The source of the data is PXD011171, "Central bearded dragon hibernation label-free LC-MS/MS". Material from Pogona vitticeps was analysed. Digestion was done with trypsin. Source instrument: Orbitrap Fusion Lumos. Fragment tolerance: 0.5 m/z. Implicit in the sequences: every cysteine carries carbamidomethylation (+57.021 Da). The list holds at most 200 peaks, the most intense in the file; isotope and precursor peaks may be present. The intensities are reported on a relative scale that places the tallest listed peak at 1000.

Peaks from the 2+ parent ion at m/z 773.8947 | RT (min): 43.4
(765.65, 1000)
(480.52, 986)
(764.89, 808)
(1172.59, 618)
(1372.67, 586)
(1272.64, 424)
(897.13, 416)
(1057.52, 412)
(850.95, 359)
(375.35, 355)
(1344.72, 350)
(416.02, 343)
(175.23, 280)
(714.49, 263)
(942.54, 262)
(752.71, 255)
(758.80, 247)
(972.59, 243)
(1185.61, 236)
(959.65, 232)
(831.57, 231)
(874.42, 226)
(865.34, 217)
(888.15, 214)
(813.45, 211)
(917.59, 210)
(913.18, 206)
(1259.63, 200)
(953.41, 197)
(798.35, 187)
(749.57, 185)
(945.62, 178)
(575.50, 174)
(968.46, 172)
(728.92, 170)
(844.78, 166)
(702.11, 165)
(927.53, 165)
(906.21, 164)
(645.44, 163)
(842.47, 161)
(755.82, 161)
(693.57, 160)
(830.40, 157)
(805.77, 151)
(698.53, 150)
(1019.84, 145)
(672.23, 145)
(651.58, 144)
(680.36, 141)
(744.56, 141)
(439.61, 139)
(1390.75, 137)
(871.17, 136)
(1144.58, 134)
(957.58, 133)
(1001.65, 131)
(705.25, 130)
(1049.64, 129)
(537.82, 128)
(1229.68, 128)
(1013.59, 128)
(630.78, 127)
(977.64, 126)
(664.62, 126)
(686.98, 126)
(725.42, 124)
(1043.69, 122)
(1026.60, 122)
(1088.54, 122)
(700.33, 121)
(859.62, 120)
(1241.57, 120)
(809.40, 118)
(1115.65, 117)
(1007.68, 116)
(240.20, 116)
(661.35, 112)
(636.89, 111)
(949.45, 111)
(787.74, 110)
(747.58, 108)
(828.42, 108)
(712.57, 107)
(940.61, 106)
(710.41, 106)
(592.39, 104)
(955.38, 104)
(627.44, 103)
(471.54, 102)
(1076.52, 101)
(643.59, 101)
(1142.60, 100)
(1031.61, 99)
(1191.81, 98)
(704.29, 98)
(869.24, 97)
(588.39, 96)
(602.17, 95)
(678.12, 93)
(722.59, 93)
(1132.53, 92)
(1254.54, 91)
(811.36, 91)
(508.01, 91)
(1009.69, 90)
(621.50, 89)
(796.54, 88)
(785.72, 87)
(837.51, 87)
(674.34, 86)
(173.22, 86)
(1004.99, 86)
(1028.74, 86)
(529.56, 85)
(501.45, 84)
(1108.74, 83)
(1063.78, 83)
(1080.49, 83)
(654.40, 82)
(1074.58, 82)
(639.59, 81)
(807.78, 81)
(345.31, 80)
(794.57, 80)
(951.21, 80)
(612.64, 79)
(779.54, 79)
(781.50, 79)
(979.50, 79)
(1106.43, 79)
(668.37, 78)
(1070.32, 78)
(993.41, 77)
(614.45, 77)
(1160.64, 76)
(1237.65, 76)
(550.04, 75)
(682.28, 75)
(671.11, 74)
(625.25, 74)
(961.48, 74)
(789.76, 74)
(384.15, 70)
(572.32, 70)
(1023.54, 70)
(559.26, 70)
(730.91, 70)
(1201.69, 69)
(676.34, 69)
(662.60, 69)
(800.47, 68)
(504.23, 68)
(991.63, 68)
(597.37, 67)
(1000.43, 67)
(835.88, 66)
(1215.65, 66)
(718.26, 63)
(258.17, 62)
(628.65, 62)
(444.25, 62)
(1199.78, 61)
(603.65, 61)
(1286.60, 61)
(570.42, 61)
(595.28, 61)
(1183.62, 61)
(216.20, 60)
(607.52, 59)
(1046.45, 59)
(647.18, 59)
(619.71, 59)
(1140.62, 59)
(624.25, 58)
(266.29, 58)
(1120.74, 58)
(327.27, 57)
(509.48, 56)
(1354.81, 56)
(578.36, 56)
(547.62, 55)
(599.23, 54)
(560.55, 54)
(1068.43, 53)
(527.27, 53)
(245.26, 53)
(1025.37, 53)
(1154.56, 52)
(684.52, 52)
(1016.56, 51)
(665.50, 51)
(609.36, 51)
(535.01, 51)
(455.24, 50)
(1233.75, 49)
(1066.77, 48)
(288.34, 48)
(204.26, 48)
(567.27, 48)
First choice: GSLSQDEVRAESIR
Match probability: 0.99
Molecular formula: C62H107N21O25 | Matched intensity: 25% | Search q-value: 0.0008 | Residues whose order the peaks leave open: G1-S2, V8-R9
Assigned peaks: 175.23 is y1, 288.34 is y2, 375.35 is y3, 575.50 is y5, 416.02 is y7++, 959.65 is y8, 480.52 is y8++, 1074.58 is y9, 645.44 is y11++, 702.11 is y12++, 258.17 is b3, 345.31 is b4, 588.39 is b6, 972.59 is b9, 1043.69 is b10, 1172.59 is b11, 1259.63 is b12, 1372.67 is b13, 714.49 is y6-NH3, 240.20 is b3-H2O, 327.27 is b4-H2O, 455.24 is b5-H2O, 570.42 is b6-H2O, 700.33 is b7-NH3, 1026.60 is b10-NH3, 1154.56 is b11-H2O, 1354.81 is b13-H2O, 764.89 is precursor-H2O++